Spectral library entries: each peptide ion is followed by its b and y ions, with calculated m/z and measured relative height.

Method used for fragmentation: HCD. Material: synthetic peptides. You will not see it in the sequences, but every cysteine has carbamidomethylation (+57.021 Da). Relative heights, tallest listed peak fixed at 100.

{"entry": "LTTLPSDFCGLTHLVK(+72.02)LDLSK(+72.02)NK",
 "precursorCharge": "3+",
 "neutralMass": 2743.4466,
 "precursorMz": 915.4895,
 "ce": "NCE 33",
 "data": [[147.113,18.1,"y_1+"],[215.139,85.6,"b_2+"],[261.156,67.1,"y_2+"],[316.187,59.6,"b_3+"],[429.271,7.4,"b_4+"],[461.272,56.3,"y_3+"],[548.304,72.9,"y_4+"],[661.388,93.9,"y_5+"],[719.917,9.3,"y_11++"],[776.415,79.6,"y_6+"],[855.493,11.6,"y_14++"],[889.499,65.6,"y_7+"],[935.509,4.9,"y_15++"],[1089.615,100.0,"y_8+"],[1188.683,70.3,"y_9+"],[1301.767,45.8,"y_10+"],[1438.826,49.2,"y_11+"],[1539.874,36.0,"y_12+"],[1709.980,16.5,"y_14+"]]}

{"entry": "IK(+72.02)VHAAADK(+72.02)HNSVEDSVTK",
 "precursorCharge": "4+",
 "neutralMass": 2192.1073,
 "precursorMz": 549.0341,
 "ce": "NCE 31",
 "data": [[147.113,100.0,"y_1+"],[248.160,37.5,"y_2+"],[275.671,57.7,"b_4++"],[311.190,10.0,"b_5++"],[314.207,28.1,"b_2+"],[346.708,13.4,"b_6++"],[360.201,26.1,"b_9+++"],[382.227,5.0,"b_7++"],[413.276,6.7,"b_3+"],[434.261,23.5,"y_4+"],[439.740,13.9,"b_8++"],[443.902,10.2,"b_11+++"],[472.913,5.2,"b_12+++"],[501.242,13.9,"y_13+++"],[505.935,3.9,"b_13+++"],[539.798,13.2,"b_9++"],[548.950,4.7,"b_14+++"],[558.270,4.3,"y_10++"],[594.287,17.9,"y_16+++"],[608.328,6.1,"b_10++"],[627.310,4.7,"y_17+++"],[658.328,26.7,"y_11++"],[678.330,20.9,"y_6+"],[692.409,1.2,"b_6+"],[694.015,48.3,"y_18+++"],[708.865,15.3,"b_12++"],[751.360,4.7,"y_13++"],[758.399,8.4,"b_13++"],[763.446,1.6,"b_7+"],[777.399,20.1,"y_7+"],[786.879,16.3,"y_14++"],[822.397,13.6,"y_15++"],[822.921,1.4,"b_14++"],[864.431,21.2,"y_8+"],[878.473,5.9,"b_8+"],[880.434,10.8,"b_15++"],[890.927,7.6,"y_16++"],[923.950,3.6,"b_16++"],[978.474,17.5,"y_9+"],[1040.519,1.3,"y_18++"],[1078.589,3.4,"b_9+"],[1115.533,1.2,"y_10+"]]}

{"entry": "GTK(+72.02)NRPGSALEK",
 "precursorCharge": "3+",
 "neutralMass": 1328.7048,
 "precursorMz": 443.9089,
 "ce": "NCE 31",
 "data": [[147.113,100.0,"y_1+"],[159.076,20.1,"b_2+"],[180.100,0.9,"b_3++"],[276.155,11.0,"y_2+"],[315.172,15.1,"b_5++"],[351.195,6.0,"y_7++"],[359.193,3.5,"b_3+"],[363.698,2.8,"b_6++"],[389.239,3.5,"y_3+"],[392.209,4.0,"b_7++"],[429.246,13.6,"y_8++"],[435.725,21.7,"b_8++"],[460.277,3.7,"y_4+"],[471.244,6.5,"b_9++"],[473.235,0.4,"b_4+"],[486.267,57.1,"y_9++"],[547.309,2.1,"y_5+"],[586.325,74.3,"y_10++"],[604.330,4.1,"y_6+"],[629.337,2.3,"b_5+"],[636.849,0.7,"y_11++"],[701.383,12.1,"y_7+"],[783.411,8.1,"b_7+"],[870.443,1.0,"b_8+"],[941.480,3.4,"b_9+"],[1054.564,1.1,"b_10+"]]}

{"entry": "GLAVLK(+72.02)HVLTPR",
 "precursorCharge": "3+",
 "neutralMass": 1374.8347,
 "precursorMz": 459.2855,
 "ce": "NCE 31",
 "data": [[171.113,100.0,"b_2+"],[175.119,26.9,"y_1+"],[242.150,39.5,"b_3+"],[243.655,0.6,"y_4++"],[272.172,25.0,"y_2+"],[293.190,0.7,"y_5++"],[341.218,12.9,"b_4+"],[361.719,24.9,"y_6++"],[373.219,35.4,"y_3+"],[454.302,0.5,"b_5+"],[461.777,39.1,"y_7++"],[486.303,27.8,"y_4+"],[518.319,41.7,"y_8++"],[567.853,32.9,"y_9++"],[585.372,33.6,"y_5+"],[603.372,71.7,"y_10++"],[654.419,0.4,"b_6+"],[722.431,71.2,"y_6+"],[791.477,0.8,"b_7+"],[922.547,12.3,"y_7+"],[1035.631,11.1,"y_8+"]]}

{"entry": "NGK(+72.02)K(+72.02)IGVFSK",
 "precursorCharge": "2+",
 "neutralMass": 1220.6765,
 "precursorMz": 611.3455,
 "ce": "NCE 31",
 "data": [[147.113,43.2,"y_1+"],[172.072,14.5,"b_2+"],[234.145,62.7,"y_2+"],[269.155,0.6,"y_5++"],[371.708,1.2,"b_6++"],[372.188,88.5,"b_3+"],[381.213,75.5,"y_3+"],[425.755,0.7,"y_7++"],[480.282,12.2,"y_4+"],[525.813,18.8,"y_8++"],[537.303,100.0,"y_5+"],[572.304,22.2,"b_4+"],[650.387,68.8,"y_6+"],[685.388,4.6,"b_5+"],[742.409,3.8,"b_6+"],[841.478,0.9,"b_7+"],[850.503,74.1,"y_7+"],[988.546,1.7,"b_8+"],[1050.619,10.6,"y_8+"],[1107.641,6.1,"y_9+"]]}

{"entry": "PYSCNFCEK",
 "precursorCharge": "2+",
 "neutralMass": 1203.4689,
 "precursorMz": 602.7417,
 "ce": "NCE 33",
 "data": [[147.113,35.5,"y_1+"],[261.123,22.6,"b_2+"],[276.155,5.6,"y_2+"],[348.155,8.5,"b_3+"],[436.186,30.1,"y_3+"],[508.186,1.8,"b_4+"],[583.254,18.8,"y_4+"],[622.229,3.5,"b_5+"],[697.297,14.2,"y_5+"],[769.297,2.0,"b_6+"],[857.328,17.7,"y_6+"],[944.360,100.0,"y_7+"],[1107.423,56.8,"y_8+"]]}

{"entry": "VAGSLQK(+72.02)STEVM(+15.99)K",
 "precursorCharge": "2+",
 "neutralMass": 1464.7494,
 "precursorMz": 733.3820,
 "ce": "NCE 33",
 "data": [[147.113,45.1,"y_1+"],[171.113,92.0,"b_2+"],[228.134,43.9,"b_3+"],[294.148,67.8,"y_2+"],[315.166,33.9,"b_4+"],[393.217,38.6,"y_3+"],[522.259,16.4,"y_4+"],[586.812,18.3,"b_11++"],[623.307,23.5,"y_5+"],[710.339,61.1,"y_6+"],[910.455,48.5,"y_7+"],[944.505,100.0,"b_9+"],[1038.514,20.2,"y_8+"]]}

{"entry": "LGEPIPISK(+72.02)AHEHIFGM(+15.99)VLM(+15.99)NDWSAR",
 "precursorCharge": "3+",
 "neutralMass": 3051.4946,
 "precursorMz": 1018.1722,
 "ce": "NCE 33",
 "data": [[171.113,62.8,"b_2+"],[175.119,61.1,"y_1+"],[300.155,48.0,"b_3+"],[333.188,17.2,"y_3+"],[397.208,67.0,"b_4+"],[510.292,44.7,"b_5+"],[519.267,86.0,"y_4+"],[634.294,10.3,"y_5+"],[748.337,25.5,"y_6+"],[895.373,27.9,"y_7+"],[973.496,31.4,"b_17++"],[987.951,9.9,"y_16++"],[1008.457,36.1,"y_8+"],[1107.525,10.9,"y_9+"],[1167.044,36.8,"y_19++"],[1272.112,100.0,"y_21++"],[1311.582,21.8,"y_11+"],[1377.181,16.3,"y_23++"],[1458.650,16.9,"y_12+"],[1571.734,11.6,"y_13+"]]}

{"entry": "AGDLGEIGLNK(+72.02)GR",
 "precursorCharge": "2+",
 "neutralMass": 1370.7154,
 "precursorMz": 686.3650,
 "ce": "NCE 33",
 "data": [[129.066,8.0,"b_2+"],[175.119,34.9,"y_1+"],[232.140,11.5,"y_2+"],[244.093,62.9,"b_3+"],[357.177,13.0,"b_4+"],[414.198,8.4,"b_5+"],[415.248,13.4,"y_7++"],[432.257,7.6,"y_3+"],[543.241,15.8,"b_6+"],[546.299,19.1,"y_4+"],[599.309,2.5,"b_12++"],[656.325,3.9,"b_7+"],[659.383,11.4,"y_5+"],[713.346,2.5,"b_8+"],[716.405,100.0,"y_6+"],[829.489,55.9,"y_7+"],[958.532,24.5,"y_8+"],[1015.553,80.6,"y_9+"],[1128.637,3.0,"y_10+"],[1140.589,2.2,"b_11+"],[1243.664,2.3,"y_11+"]]}

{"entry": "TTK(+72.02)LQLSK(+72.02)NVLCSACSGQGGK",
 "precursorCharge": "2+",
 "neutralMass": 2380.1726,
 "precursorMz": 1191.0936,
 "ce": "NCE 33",
 "data": [[147.113,15.9,"y_1+"],[204.134,18.3,"y_2+"],[261.156,56.1,"y_3+"],[389.214,20.2,"y_4+"],[403.219,100.0,"b_3+"],[446.236,60.5,"y_5+"],[516.303,55.6,"b_4+"],[533.268,84.0,"y_6+"],[644.361,38.7,"b_5+"],[757.445,13.9,"b_6+"],[1257.705,19.8,"b_10+"],[1337.594,58.3,"y_13+"]]}

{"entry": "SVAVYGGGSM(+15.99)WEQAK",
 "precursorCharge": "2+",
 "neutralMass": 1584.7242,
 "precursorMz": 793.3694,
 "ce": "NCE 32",
 "data": [[147.113,13.9,"y_1+"],[187.108,40.1,"b_2+"],[218.150,53.3,"y_2+"],[258.145,100.0,"b_3+"],[346.208,7.5,"y_3+"],[357.213,26.9,"b_4+"],[475.251,7.4,"y_4+"],[476.713,1.7,"y_8++"],[505.224,2.6,"y_9++"],[533.735,2.1,"y_10++"],[577.298,2.7,"b_6+"],[615.266,6.7,"y_11++"],[661.330,4.6,"y_5+"],[691.341,1.6,"b_8+"],[749.853,0.8,"y_14++"],[778.373,3.6,"b_9+"],[808.366,1.1,"y_6+"],[895.398,1.3,"y_7+"],[952.419,6.0,"y_8+"],[1009.441,7.8,"y_9+"],[1066.462,23.8,"y_10+"],[1111.488,0.5,"b_11+"],[1229.526,26.3,"y_11+"],[1240.530,0.2,"b_12+"],[1328.594,0.6,"y_12+"],[1368.589,0.4,"b_13+"],[1399.631,1.4,"y_13+"]]}